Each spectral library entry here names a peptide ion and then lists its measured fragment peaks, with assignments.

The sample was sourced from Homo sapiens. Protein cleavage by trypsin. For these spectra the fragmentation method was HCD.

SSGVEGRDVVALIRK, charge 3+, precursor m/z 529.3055
101.071 / 5.8
102.054 / 13.4 <imm(E)>
110.071 / 6.1
120.080 / 18.2
129.066 / 17.3
129.102 / 21.9 <y1-H2O>
130.086 / 8.3 <y1-NH3>
136.076 / 13.8
147.076 / 65.5 <a2>
147.113 / 12.3 <y1>
157.061 / 11.8 <b2-H2O>
171.113 / 5.7 <int(VA)>
175.071 / 44.7 <b2>
199.110 / 3.1
214.083 / 32.7 <b3-H2O>
232.093 / 16.4 <b3>
240.929 / 24.8
241.929 / 3.6
244.130 / 4.1 <int(SGV)>
244.167 / 10.3
303.166 / 14.4
416.296 / 12.0 <y3>
430.222 / 4.4
432.849 / 3.7
450.858 / 26.6
460.231 / 11.2
468.870 / 46.0
518.855 / 4.2
563.860 / 11.6 <y10 2+>
573.315 / 11.2
574.331 / 5.3
600.419 / 43.3 <y5>
601.432 / 8.6
614.303 / 6.2
628.293 / 4.2
628.379 / 39.6 <y11 2+>
642.387 / 10.4
648.364 / 5.2
649.314 / 3.5
677.914 / 13.7 <y12 2+>
686.402 / 4.4
695.150 / 3.4
697.921 / 5.2
699.486 / 15.3 <y6>
706.422 / 100.0 <y13 2+>
713.895 / 3.4
714.368 / 4.0
749.939 / 25.4 <y14 2+>
750.956 / 5.9
751.684 / 3.4
755.450 / 6.5
766.956 / 5.4
788.373 / 9.4
790.750 / 3.5
801.429 / 4.6
852.971 / 3.6
859.462 / 3.1
887.418 / 18.5 <b9>
888.450 / 7.0
1157.622 / 3.6
1320.694 / 3.3
1351.611 / 3.1
1484.121 / 4.2
1536.176 / 3.3
Certainty: 99%

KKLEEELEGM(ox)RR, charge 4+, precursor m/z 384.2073
102.054 / 70.7 <imm(E)>
112.086 / 9.3 <imm(R-NH3)>
129.102 / 27.7 <b2 2+>
130.049 / 14.7
175.118 / 16.1 <y1>
215.138 / 11.0
218.649 / 26.5
227.654 / 17.7
236.143 / 18.9 <y4-CH4SO 2+>
240.170 / 12.6 <b2-NH3>
241.081 / 6.7
243.134 / 9.8
259.092 / 6.9
268.142 / 27.2 <y4 2+>
283.171 / 8.6
291.658 / 8.4
292.177 / 16.8
300.664 / 56.2 <y5-CH4SO 2+>
306.176 / 13.3 <b5-NH3 2+>
323.208 / 10.3
332.663 / 63.7 <y5 2+>
353.256 / 10.3 <b3-NH3>
354.945 / 27.1
357.206 / 91.1 <y6-CH4SO 2+>
359.447 / 43.4
359.696 / 23.2
361.694 / 6.8
362.193 / 7.8
363.951 / 32.9
364.202 / 32.1
370.696 / 12.5 <b6-NH3 2+>
370.945 / 15.7
375.446 / 33.3
375.698 / 33.3
379.949 / 64.3 <p-NH3 4+>
380.200 / 57.3 <y6-H2O 2+>
389.205 / 100.0 <y6 2+>
399.224 / 9.3
412.721 / 18.8
421.727 / 56.4 <y7-CH4SO 2+>
441.908 / 13.3
445.722 / 10.5
447.908 / 7.4
453.726 / 62.9 <y7 2+>
463.238 / 12.4
464.286 / 14.6
468.241 / 9.0
469.240 / 18.1 <y11 3+>
477.240 / 19.1
477.748 / 7.9
482.303 / 10.0
486.248 / 40.7 <y8-CH4SO 2+>
509.245 / 16.4 <y8-H2O 2+>
518.246 / 31.2 <y8 2+>
532.770 / 8.2
541.769 / 8.5
550.767 / 16.0
573.771 / 6.9
582.778 / 9.6
607.326 / 8.9
611.346 / 13.9
628.371 / 8.6 <b5>
639.318 / 8.0
740.401 / 9.3
Certainty: 99%

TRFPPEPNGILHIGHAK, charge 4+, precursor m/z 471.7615
110.072 / 4.7 <imm(H)>
120.081 / 3.9 <imm(F)>
129.102 / 4.1 <y1-H2O>
147.113 / 4.0 <y1>
199.107 / 2.5 <int(PE-CO)>
203.116 / 6.5 <b3 2+>
212.103 / 7.9 <int(PN)>
218.150 / 6.1 <y2>
227.102 / 13.7 <int(PE)>
237.645 / 28.1
241.130 / 9.5 <b2-NH3>
245.129 / 2.7 <int(FP)>
251.642 / 47.0 <b4 2+>
258.157 / 14.2 <b2>
269.124 / 5.5 <int(PNG)>
285.155 / 2.7 <int(NGI)>
286.171 / 9.5
291.157 / 5.7
300.169 / 23.3 <b5 2+>
316.163 / 2.6
324.155 / 6.1 <int(PPE)>
331.690 / 3.1 <y6 2+>
337.188 / 3.5
350.693 / 11.2
354.214 / 4.2
355.208 / 4.4 <y3>
355.685 / 2.4 <b6-H2O 2+>
364.690 / 20.7 <b6 2+>
377.230 / 4.3 <a3>
380.221 / 4.2
380.551 / 5.4
382.208 / 4.7 <int(PNGI)>
386.224 / 43.5 <y11 3+>
386.557 / 48.5 <y11 3+ iso1>
388.235 / 2.8 <y7 2+>
405.225 / 100.0 <b3>
412.231 / 13.2 <y4>
429.224 / 4.7
502.277 / 13.4 <b4>
505.780 / 2.5
506.278 / 3.9
515.283 / 2.7
521.794 / 2.5 <y10-NH3 2+>
525.314 / 10.8 <y5>
530.307 / 12.0 <y10 2+>
530.804 / 14.4 <y10 2+ iso1>
535.797 / 2.3
569.827 / 7.4
570.324 / 15.7 <y11-NH3 2+>
578.833 / 79.5 <y11 2+>
579.332 / 81.1 <y11 2+ iso1>
632.353 / 3.8 <int(PNGILH)>
633.341 / 2.7
634.350 / 12.5 <y12-H2O 2+>
634.847 / 14.9 <y12-NH3 2+>
662.373 / 11.5 <y6>
673.871 / 6.9
674.369 / 8.7
691.879 / 3.1 <y13 2+>
700.377 / 8.8 <a6>
728.373 / 44.5 <b6>
775.459 / 12.3 <y7>
945.560 / 4.7 <y9>
1060.610 / 2.3
Certainty: 99%

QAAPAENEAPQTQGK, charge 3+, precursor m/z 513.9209
115.088 / 3.6
129.103 / 6.3 <y1-H2O>
130.051 / 4.3
141.103 / 5.2 <int(AP-CO)>
169.098 / 10.2 <int(AP)>
182.094 / 5.3 <b2-H2O>
186.125 / 4.8 <y2-H2O>
200.104 / 8.1 <b2>
204.136 / 10.4 <y2>
209.057 / 4.7
226.084 / 27.2 <int(EN-H2O)>
226.120 / 17.5 <int(PQ)>
227.067 / 3.1
230.116 / 4.2 <int(QT)>
244.094 / 17.6 <int(EN)>
253.131 / 10.1 <b3-H2O>
254.113 / 4.2 <b3-NH3>
271.142 / 10.5 <b3>
297.121 / 3.4
297.158 / 6.1 <int(APQ)>
298.141 / 17.6 <int(PAE)>
309.158 / 4.1 <int(PQT-H2O)>
310.107 / 7.0
314.184 / 5.3 <y3-H2O>
315.169 / 6.8 <y3-NH3>
321.168 / 4.0 <y6-NH3 2+>
327.168 / 5.0 <int(PQT)>
329.682 / 18.2 <y6 2+>
332.195 / 5.5 <y3>
338.101 / 7.9
351.169 / 8.8 <b4-NH3>
368.196 / 5.7 <b4>
395.158 / 3.7
397.181 / 4.3
412.185 / 12.5 <int(PAEN)>
415.236 / 4.0 <y4-H2O>
421.223 / 13.3 <b5-H2O>
422.206 / 7.1 <b5-NH3>
433.244 / 29.2 <y4>
437.219 / 3.4
439.233 / 16.4 <b5>
455.228 / 4.8 <int(PQTQ)>
523.211 / 3.3
524.203 / 7.9
526.266 / 3.7
530.259 / 5.2
541.228 / 15.7 <int(PAENE)>
543.297 / 3.4 <y5-H2O>
544.277 / 10.4 <y5-NH3>
550.267 / 11.9 <b6-H2O>
561.305 / 7.3 <y5>
568.277 / 10.9 <b6>
612.266 / 4.6 <int(PAENEA)>
623.318 / 6.3
640.347 / 11.3 <y6-H2O>
641.341 / 6.0
658.357 / 100.0 <y6>
664.311 / 8.1 <b7-H2O>
665.301 / 8.1
682.321 / 10.0 <b7>
729.393 / 16.1 <y7>
793.355 / 5.4 <b8-H2O>
794.344 / 8.3 <b8-NH3>
811.366 / 3.5 <b8>
Certainty: 99%